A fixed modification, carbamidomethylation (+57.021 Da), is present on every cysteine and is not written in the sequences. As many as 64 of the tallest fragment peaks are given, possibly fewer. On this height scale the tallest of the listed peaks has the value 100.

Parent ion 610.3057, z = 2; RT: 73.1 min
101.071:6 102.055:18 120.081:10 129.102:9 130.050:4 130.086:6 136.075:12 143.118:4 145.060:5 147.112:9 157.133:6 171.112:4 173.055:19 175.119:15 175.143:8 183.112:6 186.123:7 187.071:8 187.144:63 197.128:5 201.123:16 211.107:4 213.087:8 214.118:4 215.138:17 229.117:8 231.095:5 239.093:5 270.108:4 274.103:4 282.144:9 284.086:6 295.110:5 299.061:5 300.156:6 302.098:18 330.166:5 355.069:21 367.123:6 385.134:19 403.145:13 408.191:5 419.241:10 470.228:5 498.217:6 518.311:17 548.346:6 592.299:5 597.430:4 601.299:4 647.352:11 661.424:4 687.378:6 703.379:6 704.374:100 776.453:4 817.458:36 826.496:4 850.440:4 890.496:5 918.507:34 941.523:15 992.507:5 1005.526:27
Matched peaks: y6 = 704.374, int TL-CO = 187.144, y7 = 817.458, y8 = 918.507, b4-H2O = 385.134, b2 = 173.055, b3 = 302.098, imm. E = 102.055, y4 = 518.311, int TL = 215.138, int EV-CO = 201.123, y1 = 175.119, b4 = 403.145, y5 = 647.352, y3 = 419.241, int LGE-H2O = 282.144, int EV = 229.117, int GE = 187.071, int ET-H2O = 213.087, b5-H2O = 498.217, int LGE = 300.156, b3-H2O = 284.086, int ET = 231.095, a2 = 145.060, int TL-H2O = 197.128, a3 = 274.103, int EV-H2O = 211.107, parent-H2O²⁺ = 601.299, int LG-CO = 143.118, int LG = 171.112
First choice: DGETLGEVMIR
Assignment confidence: very strong, 99%
Chemical formula: C50H86N14O19S
Intensity explained: 67%
Bond coverage: 8 of 10
Neutral mass: 1218.597 Da

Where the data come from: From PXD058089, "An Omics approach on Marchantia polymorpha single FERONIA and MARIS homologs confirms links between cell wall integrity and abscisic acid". Sample source (organism): Marchantia polymorpha. The sample: run type: fraction series; material: thallus with rhizoids; pooled conditions: Tak-1, Tak-2, Mpfer-1, Mpmri-1; extract: strong cation exchange fractionation; fraction: SCX fraction 5. The protease used was trypsin. Measured on Q Exactive Plus (HCD).